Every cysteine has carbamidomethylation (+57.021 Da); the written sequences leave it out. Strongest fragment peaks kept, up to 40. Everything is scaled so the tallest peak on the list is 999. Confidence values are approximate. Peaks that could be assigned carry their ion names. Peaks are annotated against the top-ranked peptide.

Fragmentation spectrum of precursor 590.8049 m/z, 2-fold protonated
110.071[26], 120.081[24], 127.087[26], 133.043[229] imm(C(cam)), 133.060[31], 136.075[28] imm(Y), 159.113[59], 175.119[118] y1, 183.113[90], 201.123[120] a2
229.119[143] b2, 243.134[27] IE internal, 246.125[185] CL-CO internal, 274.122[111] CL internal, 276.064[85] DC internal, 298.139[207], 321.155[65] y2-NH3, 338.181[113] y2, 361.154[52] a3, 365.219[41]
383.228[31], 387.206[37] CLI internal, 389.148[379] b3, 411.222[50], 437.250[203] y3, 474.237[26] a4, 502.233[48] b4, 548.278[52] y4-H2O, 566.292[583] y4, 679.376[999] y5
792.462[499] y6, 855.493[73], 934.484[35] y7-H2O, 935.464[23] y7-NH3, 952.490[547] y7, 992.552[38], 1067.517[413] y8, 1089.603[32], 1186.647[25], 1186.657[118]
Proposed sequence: LDCLIEVYR
ID confidence: almost certain, 99%
Modifications: only the fixed ones | Chemical formula: C52H85N13O16S | Theoretical neutral mass: 1179.5958 Da | Error: -0.5 ppm | Intensity explained: 85% | Observed mass: 1179.595 Da

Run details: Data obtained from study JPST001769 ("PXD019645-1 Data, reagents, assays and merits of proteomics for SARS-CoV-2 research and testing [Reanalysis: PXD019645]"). Enzyme used for proteolysis: trypsin. Mass spectrometer used: Orbitrap Fusion Lumos.